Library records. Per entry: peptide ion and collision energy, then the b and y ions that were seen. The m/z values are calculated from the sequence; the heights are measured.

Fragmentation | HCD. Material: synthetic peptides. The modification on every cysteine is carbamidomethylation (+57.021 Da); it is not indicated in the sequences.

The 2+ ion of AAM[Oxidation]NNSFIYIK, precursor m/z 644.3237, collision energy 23
143.081  7% (b_2)
147.113  38% (y_1)
260.197  27% (y_2)
290.117  17% (b_3)
404.160  6% (b_4)
423.260  61% (y_3)
518.203  9% (b_5)
536.344  15% (y_4)
573.287  100% (y_9^2)
605.235  4% (b_6)
608.805  26% (y_10^2)
683.413  12% (y_5)
752.303  4% (b_7)
770.445  25% (y_6)
865.387  11% (b_8)
884.488  15% (y_7)
998.531  46% (y_8)
1028.451  8% (b_9)
1141.535  7% (b_10)
1145.566  9% (y_9)

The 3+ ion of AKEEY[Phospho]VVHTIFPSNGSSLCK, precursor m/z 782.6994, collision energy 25
147.113  3% (y_1)
200.139  15% (b_2)
307.143  5% (y_2)
329.182  4% (b_3)
518.729  15% (b_8^2)
548.758  13% (y_10^2)
569.252  34% (b_9^2)
625.794  35% (b_10^2)
699.329  57% (b_11^2)
724.354  10% (y_13^2)
773.888  11% (y_14^2)
791.371  65% (b_13^2)
848.393  100% (b_14^2)
852.388  5% (y_8)
899.391  6% (b_7)
920.419  27% (b_16^2)
944.937  6% (y_16^2)
949.441  66% (y_9)
1009.458  9% (y_17^2)
1036.450  7% (b_8)
1073.979  24% (y_18^2)
1096.509  41% (y_10)
1209.593  7% (y_11)
1250.582  4% (b_10)
1310.641  3% (y_12)
1397.650  3% (b_11)

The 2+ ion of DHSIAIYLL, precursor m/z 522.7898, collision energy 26
132.102  21% (y_1)
245.186  29% (y_2)
400.701  8% (b_7^2)
408.249  3% (y_3)
453.209  3% (b_4)
524.246  12% (b_5)
637.330  55% (b_6)
800.394  100% (b_7)
913.478  22% (b_8)

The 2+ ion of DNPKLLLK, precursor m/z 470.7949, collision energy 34
147.113  57% (y_1)
230.077  38% (b_2)
260.197  23% (y_2)
327.130  3% (b_3)
356.260  75% (y_6^2)
373.281  15% (y_3)
413.281  19% (y_7^2)
455.225  5% (b_4)
486.365  31% (y_4)
568.309  18% (b_5)
614.460  15% (y_5)
681.393  22% (b_6)
711.513  100% (y_6)
794.477  4% (b_7)

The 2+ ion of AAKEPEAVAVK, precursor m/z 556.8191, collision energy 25
143.081  4% (b_2)
147.113  9% (y_1)
246.181  5% (y_2)
271.176  19% (b_3)
317.218  7% (y_3)
398.714  1% (b_8^2)
400.219  53% (b_4)
416.287  2% (y_4)
434.232  6% (b_9^2)
485.782  67% (y_9^2)
487.324  4% (y_5)
521.301  17% (y_10^2)
616.366  1% (y_6)
626.314  2% (b_6)
697.352  2% (b_7)
713.419  100% (y_7)
796.420  4% (b_8)
842.462  44% (y_8)
867.457  8% (b_9)
966.525  8% (b_10)
970.557  8% (y_9)

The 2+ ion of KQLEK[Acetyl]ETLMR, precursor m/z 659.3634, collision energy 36
175.119  27% (y_1)
257.161  8% (b_2)
306.159  8% (y_2)
370.245  2% (b_3)
419.243  3% (y_3)
520.291  22% (y_4)
649.334  23% (y_5)
819.439  35% (y_6)
948.482  50% (y_7)
1061.566  100% (y_8)
1189.625  41% (y_9)